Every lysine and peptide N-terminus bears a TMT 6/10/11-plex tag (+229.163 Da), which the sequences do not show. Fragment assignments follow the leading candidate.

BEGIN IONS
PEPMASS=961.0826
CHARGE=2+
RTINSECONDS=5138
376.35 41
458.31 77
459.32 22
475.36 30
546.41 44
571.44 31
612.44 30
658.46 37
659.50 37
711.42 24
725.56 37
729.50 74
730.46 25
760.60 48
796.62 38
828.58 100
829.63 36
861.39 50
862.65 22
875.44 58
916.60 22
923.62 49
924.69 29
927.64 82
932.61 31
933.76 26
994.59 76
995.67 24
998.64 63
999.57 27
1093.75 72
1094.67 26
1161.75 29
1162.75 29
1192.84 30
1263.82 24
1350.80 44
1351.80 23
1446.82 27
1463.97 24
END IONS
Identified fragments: y1 at 376.35, b2 at 458.31, b2 iso1 at 459.32, y2 at 475.36, y3 at 546.41, b3 at 571.44, b4 at 658.46, y4 at 659.50, b5-H2O at 711.42, b5 at 729.50, b5 iso1 at 730.46, y5 at 760.60, b6 at 828.58, b6 iso1 at 829.63, y6 at 923.62, y6 iso1 at 924.69, b7 at 927.64, y7 at 994.59, y7 iso1 at 995.67, b8 at 998.64, b8 iso1 at 999.57, y8 at 1093.75, y8 iso1 at 1094.67, b9 at 1161.75, y9 at 1192.84, y10 at 1263.82, y11 at 1350.80, y11 iso1 at 1351.80, b12 at 1446.82, y12 at 1463.97
Peptide call: IDISAVVAYTIAVK
Confidence: 90%
Competing matches: n/a
Mods: only the fixed ones; Calculated monoisotopic mass: 1920.1701 Da; Intensity explained: 79%; Backbone bonds with an ion: 12 of 13; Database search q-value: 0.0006; Protein: FACT complex subunit SPT16 (SUPT16H, Q9Y5B9); Residues: 162-175; Species: Homo sapiens; Neutral mass: 1920.151 Da; Order not shown by the fragments: I1-D2

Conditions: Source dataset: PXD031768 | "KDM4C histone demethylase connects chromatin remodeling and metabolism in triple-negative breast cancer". Organism(s): Homo sapiens. Conditions of this sample: extract: KDM4C chromatin immunoprecipitation (RIME). The digest was prepared with trypsin. The fragmentation method was CID, and the measurements were made on LTQ Orbitrap Velos. Expect fragment mass errors of up to 0.5 m/z.